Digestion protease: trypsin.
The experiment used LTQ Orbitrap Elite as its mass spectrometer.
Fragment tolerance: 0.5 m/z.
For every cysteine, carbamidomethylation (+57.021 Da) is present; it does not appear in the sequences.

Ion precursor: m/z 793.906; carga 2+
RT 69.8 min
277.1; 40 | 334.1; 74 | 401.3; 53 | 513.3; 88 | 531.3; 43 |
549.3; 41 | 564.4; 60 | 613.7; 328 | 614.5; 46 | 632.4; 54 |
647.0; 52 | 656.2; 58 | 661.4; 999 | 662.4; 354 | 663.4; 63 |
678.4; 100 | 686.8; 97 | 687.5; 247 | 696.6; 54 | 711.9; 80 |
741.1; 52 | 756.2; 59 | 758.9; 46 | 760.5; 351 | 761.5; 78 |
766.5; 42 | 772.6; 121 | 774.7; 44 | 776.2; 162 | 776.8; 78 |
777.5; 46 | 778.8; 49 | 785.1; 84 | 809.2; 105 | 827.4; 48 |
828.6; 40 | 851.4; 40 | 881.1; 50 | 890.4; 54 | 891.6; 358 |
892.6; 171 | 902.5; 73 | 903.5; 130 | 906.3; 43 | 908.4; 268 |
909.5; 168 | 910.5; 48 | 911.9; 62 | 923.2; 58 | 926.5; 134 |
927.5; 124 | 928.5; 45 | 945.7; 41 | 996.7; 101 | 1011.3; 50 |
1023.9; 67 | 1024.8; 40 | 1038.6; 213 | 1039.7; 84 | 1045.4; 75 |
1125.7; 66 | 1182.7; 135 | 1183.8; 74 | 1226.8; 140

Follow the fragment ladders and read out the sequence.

Precursor: m/z 793.906; charge: 2+; neutral mass: 1585.797 Da.

y series from the C-terminal end, starting value H2O + H+ (19.018):
y? 401.3: +382.3 = an unread stretch
y? 564.4: +163.1 = Y
y? 661.4: +97.0 = P
y? 760.5: +99.1 = V
y? 891.6: +131.1 = M
y? 1038.6: +147.0 = F
y? 1125.7: +87.1 = S
y? 1182.7: +57.0 = G
MH+ minus the last y ion: 404.1 = an unread stretch

b ladder from the N-terminus, baseline proton = 1.007:
b2 277.1: +276.1 = a gap, perhaps E + F, or E + M(+15.99), or L/I + Y
b3 334.1: +57.0 = G
b? 549.3: +215.2 = a gap, perhaps K/Q + S, or N + T
b? 827.4: +278.1 = a gap, perhaps D + Y, or F + M, or M + M(+15.99)
b? 926.5: +99.1 = V

Between the cleavages of b 334.1 and y 1182.7, by the precursor mass: 71.0 = A

Combined: <276.1>GAGSFMVPY<382.3>. These steps give only the mass of each gap.

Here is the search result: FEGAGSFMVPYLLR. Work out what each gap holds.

276.1: FE, 276.111 by calculation
382.3: LLR, 382.269 by calculation
Total: 1585.796 Da calculated, 1585.797 Da from the precursor.

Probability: 99%
Assigned peaks:
- b2, 277.1
- b3, 334.1
- y3, 401.3
- b6-H2O, 531.3
- b6, 549.3
- y4, 564.4
- y5, 661.4
- y5 M+1, 662.4
- b7-H2O, 678.4
- y6, 760.5
- y6 M+1, 761.5
- parent-H2O++, 785.1
- b8, 827.4
- y7, 891.6
- y7 M+1, 892.6
- b9-H2O, 908.4
- b9-H2O M+1, 909.5
- b9, 926.5
- y8, 1038.6
- y8 M+1, 1039.7
- y9, 1125.7
- y10, 1182.7
- y10 M+1, 1183.8